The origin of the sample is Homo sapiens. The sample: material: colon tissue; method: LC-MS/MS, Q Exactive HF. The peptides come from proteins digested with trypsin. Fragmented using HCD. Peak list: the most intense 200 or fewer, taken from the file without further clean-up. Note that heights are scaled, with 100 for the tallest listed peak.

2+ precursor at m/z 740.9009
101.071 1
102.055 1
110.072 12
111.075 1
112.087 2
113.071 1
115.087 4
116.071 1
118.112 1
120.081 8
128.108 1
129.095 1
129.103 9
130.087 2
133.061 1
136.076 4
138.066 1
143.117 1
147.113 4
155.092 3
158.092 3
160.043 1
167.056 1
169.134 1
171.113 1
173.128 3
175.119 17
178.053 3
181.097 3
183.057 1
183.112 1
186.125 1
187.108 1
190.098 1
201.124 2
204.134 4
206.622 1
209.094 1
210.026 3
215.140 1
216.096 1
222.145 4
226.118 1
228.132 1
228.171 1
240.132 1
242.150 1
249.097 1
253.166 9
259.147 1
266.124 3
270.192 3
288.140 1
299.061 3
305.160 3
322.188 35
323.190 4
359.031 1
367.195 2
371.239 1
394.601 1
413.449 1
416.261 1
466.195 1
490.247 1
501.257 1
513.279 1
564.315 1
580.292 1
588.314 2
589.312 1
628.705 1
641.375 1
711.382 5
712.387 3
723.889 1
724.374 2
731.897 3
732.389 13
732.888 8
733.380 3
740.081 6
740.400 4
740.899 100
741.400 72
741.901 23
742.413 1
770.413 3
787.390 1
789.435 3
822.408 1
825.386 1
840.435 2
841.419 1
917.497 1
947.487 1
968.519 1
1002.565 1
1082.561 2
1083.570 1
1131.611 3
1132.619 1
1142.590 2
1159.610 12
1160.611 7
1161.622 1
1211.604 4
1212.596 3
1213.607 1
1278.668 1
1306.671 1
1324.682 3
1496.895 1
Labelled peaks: Imm-E 102.055, Imm-R-NH3 112.087, Imm-F 120.081, y1-NH3 158.092, y1 175.119, b2-NH3 253.166, b2 270.192, y2-NH3 305.160, y2 322.188, y2 isotope 323.190, a3 371.239, b4 513.279, y4 564.315, b5 641.375, y5 711.382, y5 isotope 712.387, prec-H2O++ 731.897, prec-NH3++ 732.389, prec-NH3++ isotope 732.888, prec++ 740.899, prec++ isotope 741.400, prec++ 2nd isotope 741.901, b6 770.413, y6-H2O 822.408, y6 840.435, y7 968.519, y8 1082.561, y8 isotope 1083.570, a9 1131.611, a9 isotope 1132.619, b9-NH3 1142.590, b9 1159.610, b9 isotope 1160.611, b9 2nd isotope 1161.622, y9 1211.604, b10 1306.671
Leading candidate: LRENKEFLEFR (very strong, 99%)
Elemental formula: C67H105N19O19 | Matched intensity: 72% | Bond coverage: 8 of 10 | Neutral mass: 1479.787 Da | Order taken from the database: L1-R2, L8-E9